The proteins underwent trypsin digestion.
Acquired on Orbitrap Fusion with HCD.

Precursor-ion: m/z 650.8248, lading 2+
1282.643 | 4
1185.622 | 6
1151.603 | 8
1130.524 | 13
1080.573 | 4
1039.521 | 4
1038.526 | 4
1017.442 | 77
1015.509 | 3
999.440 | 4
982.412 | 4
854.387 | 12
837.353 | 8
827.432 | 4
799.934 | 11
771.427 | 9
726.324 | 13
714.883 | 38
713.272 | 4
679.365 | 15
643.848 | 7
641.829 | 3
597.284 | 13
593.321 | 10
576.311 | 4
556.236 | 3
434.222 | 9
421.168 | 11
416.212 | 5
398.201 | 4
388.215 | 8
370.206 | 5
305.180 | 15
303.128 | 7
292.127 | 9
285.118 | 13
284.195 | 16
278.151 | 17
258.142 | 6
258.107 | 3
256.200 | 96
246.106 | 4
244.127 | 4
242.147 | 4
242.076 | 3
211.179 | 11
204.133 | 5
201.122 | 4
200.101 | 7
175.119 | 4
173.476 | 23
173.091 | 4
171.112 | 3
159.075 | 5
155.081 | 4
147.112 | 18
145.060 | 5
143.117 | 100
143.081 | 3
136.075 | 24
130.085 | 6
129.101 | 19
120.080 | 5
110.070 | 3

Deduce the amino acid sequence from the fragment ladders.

From precursor m/z 650.8248 and charge 2+, the neutral mass comes to 1299.635 Da.

y series, C-terminal residue first, counted from water plus a proton (19.018):
y1 147.112: +128.094 = K
y2 204.133: +57.021 = G
y3 305.180: +101.047 = T
y4 434.222: +129.042 = E
y5 597.284: +163.062 = Y
y6 726.324: +129.040 = E
y7 854.387: +128.063 = Q
y8 1017.442: +163.055 = Y
y9 1130.524: +113.082 = L/I
From the final y ion to the full peptide (MH+): 170.12 = L/I with the terminal +57.02

b-ion ladder, read starting at the N-terminus, from a single proton (1.007):
b1 171.112: +170.105 = L/I with the terminal +57.02
b2 284.195: +113.083 = L/I

Assigned peptide (+57.02)-LIYQEYETGK, theoretical mass 1299.635 Da. Caveat: nothing in these steps tells L from I.

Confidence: fairly high, 85%
Fragment ions: {"a1": 143.117, "a2": 256.200, "y8": 1017.442, "imm. Y": 136.075, "y1-H2O": 129.101, "y1": 147.112, "b2": 284.195, "y3": 305.180, "y5": 597.284, "y6": 726.324, "y9": 1130.524, "y7": 854.387, "int(YQE)": 421.168, "int(YQ)": 292.127, "y4": 434.222, "y7-NH3": 837.353, "y1-NH3": 130.085, "int(TG)": 159.075, "y2": 204.133, "y4-H2O": 416.212, "y8-H2O": 999.440, "int(QE)": 258.107, "b1": 171.112}